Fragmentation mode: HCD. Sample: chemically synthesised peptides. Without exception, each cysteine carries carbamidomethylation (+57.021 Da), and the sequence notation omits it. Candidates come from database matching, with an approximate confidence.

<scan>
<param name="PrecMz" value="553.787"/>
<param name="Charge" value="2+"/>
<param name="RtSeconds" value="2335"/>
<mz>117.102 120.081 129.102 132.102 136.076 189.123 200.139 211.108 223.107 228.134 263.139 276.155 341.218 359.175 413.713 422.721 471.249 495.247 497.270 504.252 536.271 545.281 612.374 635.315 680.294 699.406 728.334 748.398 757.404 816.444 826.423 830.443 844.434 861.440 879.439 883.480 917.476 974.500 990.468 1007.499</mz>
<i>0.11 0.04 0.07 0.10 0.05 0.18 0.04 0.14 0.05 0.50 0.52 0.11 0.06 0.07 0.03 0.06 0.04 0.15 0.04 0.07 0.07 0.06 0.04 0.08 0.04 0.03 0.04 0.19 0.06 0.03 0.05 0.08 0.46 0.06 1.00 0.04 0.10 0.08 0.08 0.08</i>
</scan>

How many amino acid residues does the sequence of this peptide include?
Length: 9 residues.

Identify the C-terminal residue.
Phenylalanine, i.e. F.

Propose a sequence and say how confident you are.
- VQMLRESPF (high)

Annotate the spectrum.
y(2) = 263.139, y(5) = 635.315, y(6) = 748.398, y(7) = 879.439, y(8) = 1007.499, y(8)^2 = 504.252, b(2) = 228.134, b(3) = 359.175, b(6) = 757.404, b(7) = 844.434, b(7)^2 = 422.721, b(8)^2 = 471.249, y(8)-NH3 = 990.468, y(8)-H2O^2 = 495.247, b(2)-NH3 = 211.108, b(7)-H2O = 826.423, b(7)-H2O^2 = 413.713, a(2) = 200.139, a(7) = 816.444, immonium F = 120.081